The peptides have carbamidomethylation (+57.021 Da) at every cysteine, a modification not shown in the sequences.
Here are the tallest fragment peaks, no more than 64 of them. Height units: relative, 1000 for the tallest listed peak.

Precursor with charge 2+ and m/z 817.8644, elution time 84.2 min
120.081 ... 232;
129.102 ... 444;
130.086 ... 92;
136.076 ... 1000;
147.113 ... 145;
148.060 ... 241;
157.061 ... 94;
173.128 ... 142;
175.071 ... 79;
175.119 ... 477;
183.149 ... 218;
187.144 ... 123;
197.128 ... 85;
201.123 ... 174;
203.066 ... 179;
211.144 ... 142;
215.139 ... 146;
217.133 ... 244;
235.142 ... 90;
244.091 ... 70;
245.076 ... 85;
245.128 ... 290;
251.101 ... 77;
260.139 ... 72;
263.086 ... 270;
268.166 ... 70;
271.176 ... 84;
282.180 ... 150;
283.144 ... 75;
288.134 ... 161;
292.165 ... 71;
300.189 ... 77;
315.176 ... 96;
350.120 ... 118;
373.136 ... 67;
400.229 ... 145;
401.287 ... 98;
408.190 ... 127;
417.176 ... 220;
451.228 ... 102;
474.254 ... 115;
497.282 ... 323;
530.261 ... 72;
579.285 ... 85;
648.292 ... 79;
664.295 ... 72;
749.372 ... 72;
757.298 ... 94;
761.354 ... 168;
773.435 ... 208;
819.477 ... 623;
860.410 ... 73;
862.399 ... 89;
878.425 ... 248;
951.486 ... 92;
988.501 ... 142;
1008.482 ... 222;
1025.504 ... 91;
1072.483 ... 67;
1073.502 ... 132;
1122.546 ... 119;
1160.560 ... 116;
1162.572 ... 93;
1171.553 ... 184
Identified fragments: 136.076 = Y immonium, 263.086 = y2, 878.425 = b7, 148.060 = y1, 120.081 = F immonium, 215.139 = b2, 408.190 = int(PFY), 187.144 = a2, 1122.546 = b9, 350.120 = y3, 757.298 = y6, 197.128 = b2-H2O, 245.076 = y2-H2O, 860.410 = b7-H2O, 373.136 = int(NEE)
Assignment: LTYKNEEPFYSDE - 99%
Mods: none
Theoretical neutral mass: 1633.7148 Da
Precursor mass error: -0.3 ppm
Backbone bonds with an ion: 6 of 12
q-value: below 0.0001
Precursor neutral mass: 1633.714 Da
Residues the ladder does not order: L1-T2, Y3-E7, P8-F9

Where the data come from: The sample was taken from Schistosoma mansoni. Experimental condition: material: male posterior third (back end); time: adult, 45 days after mouse infection; sex: male. The protease here was trypsin.